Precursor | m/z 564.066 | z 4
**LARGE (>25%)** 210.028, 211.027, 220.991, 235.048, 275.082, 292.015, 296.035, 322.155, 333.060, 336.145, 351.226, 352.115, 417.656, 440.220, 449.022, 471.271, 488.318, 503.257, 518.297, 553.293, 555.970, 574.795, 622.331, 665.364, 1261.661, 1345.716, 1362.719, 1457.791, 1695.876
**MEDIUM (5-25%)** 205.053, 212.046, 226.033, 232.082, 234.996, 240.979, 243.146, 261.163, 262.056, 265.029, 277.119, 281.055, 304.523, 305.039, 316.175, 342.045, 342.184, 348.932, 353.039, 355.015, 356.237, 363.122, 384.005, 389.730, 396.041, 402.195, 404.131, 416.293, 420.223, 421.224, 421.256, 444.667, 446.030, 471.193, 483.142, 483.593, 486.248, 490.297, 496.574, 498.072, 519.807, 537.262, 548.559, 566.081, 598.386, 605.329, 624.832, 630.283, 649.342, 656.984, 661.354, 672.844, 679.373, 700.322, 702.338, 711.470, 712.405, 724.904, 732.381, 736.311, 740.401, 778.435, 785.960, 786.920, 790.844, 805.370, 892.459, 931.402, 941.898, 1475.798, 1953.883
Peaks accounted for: y5 = 518.297 | y6 = 665.364 | y7 = 778.435 | y7++ = 389.730 | y13 = 1457.791 | y14++ = 786.920 | b4 = 471.271 | b10++ = 574.795 | b11 = 1261.661 | b11+++ = 421.224 | b12 = 1362.719 | b13 = 1475.798 | b11-H2O++ = 622.331 | b12-NH3 = 1345.716 | b12-H2O++ = 672.844
Candidates, best first:
1. KWGVPIDQHSITILFNGLSK, probability 90%
Molecular formula: C105H165N27O28
Calculated monoisotopic mass: 2252.2317 Da
Matched intensity: 26%
Protein match: MIOREX complex component 1 (MRX1, P40050)
Protein's organism: Saccharomyces cerevisiae
Neutral mass: 2252.235 Da
Stretches of unproven order: K1-V4, P5-I6, Q8-S10, N16-K20

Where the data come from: Taxonomy: Saccharomyces cerevisiae. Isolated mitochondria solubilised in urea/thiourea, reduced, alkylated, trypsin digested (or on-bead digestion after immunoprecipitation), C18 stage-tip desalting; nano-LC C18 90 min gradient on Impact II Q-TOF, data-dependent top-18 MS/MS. Sample conditions: material: mitochondria. Protease used: trypsin. Instrument for these spectra: impact II. Multiply charged fragments may be listed at their singly charged m/z, since the data were charge-deconvoluted.